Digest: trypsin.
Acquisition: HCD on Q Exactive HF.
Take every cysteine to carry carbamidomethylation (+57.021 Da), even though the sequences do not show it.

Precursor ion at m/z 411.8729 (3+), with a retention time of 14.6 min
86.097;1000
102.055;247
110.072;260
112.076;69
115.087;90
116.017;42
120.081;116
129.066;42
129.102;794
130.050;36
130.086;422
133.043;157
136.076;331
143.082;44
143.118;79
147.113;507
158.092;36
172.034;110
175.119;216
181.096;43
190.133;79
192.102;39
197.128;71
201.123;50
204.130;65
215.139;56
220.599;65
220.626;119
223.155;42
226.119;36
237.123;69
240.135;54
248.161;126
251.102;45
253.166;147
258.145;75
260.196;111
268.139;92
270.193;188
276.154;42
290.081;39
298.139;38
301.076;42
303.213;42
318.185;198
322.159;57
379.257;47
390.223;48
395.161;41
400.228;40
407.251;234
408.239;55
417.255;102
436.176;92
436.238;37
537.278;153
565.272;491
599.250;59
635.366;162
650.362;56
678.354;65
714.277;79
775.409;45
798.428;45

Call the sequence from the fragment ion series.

From precursor m/z 411.8729 and charge 3+, the neutral mass comes to 1232.597 Da.

y series | from C-terminus | start H2O + H+ (19.018):
y1 147.113: +128.095 = K
y2 276.154: +129.041 = E
y4 599.250: +323.096 = a gap (could be C(+57.02) + Y, in either order)
y5 714.277: +115.027 = D
MH+ - last y ion: 519.33 = an unread stretch

The b series is read from the N-terminus and starts from a proton (1.007):
b2 270.193: +269.186 = a gap (could be L/I + R, in either order)
b3 407.251: +137.058 = H
b5 635.366: +228.115 = a gap (could be D + L/I, or E + V, in either order)
b6 798.428: +163.062 = Y
Final b -> MH+ less water: 417.17 = an unread stretch

b 407.251 plus y 714.277 differs from the neutral mass plus two protons by 113.08 = L/I
b 798.428 plus y 276.154 differs from the neutral mass plus two protons by 160.03 = C(+57.02)

Combined: {269.186}HLDYCEK. These steps give only the mass of each gap. Mass does not tell L from I, so L stands for either.

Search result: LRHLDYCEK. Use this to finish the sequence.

269.186: LR, 269.185 by calculation
Its calculated mass is 1232.597 Da, and the precursor gives 1232.597.

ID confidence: 99%
Assignments: immonium L/I at 86.097; y1-H2O at 129.102; y1 at 147.113; y1-NH3 at 130.086; immonium Y at 136.076; immonium H at 110.072; immonium E at 102.055; b3 at 407.251; b5(2+) at 318.185; b2 at 270.193; b5 at 635.366; immonium C(cam) at 133.043; b2-NH3 at 253.166; y5 at 714.277; y2-H2O at 258.145; b3(2+) at 204.130; y4 at 599.250; b3-NH3 at 390.223; a3 at 379.257; b6 at 798.428; y2 at 276.154; CE internal at 290.081